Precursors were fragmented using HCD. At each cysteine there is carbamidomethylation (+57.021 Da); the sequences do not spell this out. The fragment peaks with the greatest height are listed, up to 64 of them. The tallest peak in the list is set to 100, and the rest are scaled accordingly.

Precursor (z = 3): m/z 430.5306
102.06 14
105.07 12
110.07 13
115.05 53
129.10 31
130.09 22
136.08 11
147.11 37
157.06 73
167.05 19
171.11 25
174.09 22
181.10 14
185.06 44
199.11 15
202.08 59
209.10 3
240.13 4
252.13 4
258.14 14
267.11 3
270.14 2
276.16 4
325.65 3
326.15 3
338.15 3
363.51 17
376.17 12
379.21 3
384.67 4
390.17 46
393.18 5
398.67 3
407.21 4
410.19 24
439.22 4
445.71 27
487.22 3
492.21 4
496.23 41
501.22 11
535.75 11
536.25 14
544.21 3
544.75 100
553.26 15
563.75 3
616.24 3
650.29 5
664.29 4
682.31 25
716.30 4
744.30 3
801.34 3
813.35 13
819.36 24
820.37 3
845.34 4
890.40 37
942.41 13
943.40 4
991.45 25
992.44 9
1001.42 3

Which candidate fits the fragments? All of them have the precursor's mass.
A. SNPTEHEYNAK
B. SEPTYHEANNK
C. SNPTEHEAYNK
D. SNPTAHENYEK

Candidate D, SNPTAHENYEK. Matches among the b and y ions: 7 for A, 1 for B, 7 for C and 13 for D.

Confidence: very strong
Matched peaks:
| m/z | ion |
|---|---|
| 544.75 | y9++ |
| 202.08 | b2 |
| 185.06 | b2-NH3 |
| 496.23 | y8++ |
| 147.11 | y1 |
| 890.40 | y7 |
| 129.10 | y1-H2O |
| 445.71 | y7++ |
| 682.31 | y5 |
| 171.11 | int PT-CO |
| 991.45 | y8 |
| 819.36 | y6 |
| 410.19 | y6++ |
| 174.09 | a2 |
| 130.09 | y1-NH3 |
| 363.51 | y9+++ |
| 553.26 | y4 |
| 199.11 | int PT |
| 102.06 | E immonium |
| 536.25 | y9-NH3++ |
| 258.14 | y2-H2O |
| 181.10 | int PT-H2O |
| 110.07 | H immonium |
| 535.75 | y9-H2O++ |
| 136.08 | Y immonium |
| 650.29 | int PTAHEN |
| 276.16 | y2 |
| 439.22 | y3 |
| 664.29 | y5-H2O |
| 407.21 | int PTAH |
| 252.13 | int PTA-H2O |
| 267.11 | int HE |
| 338.15 | int AHE |
| 487.22 | y8-H2O++ |
| 209.10 | int AH |
| 270.14 | int PTA |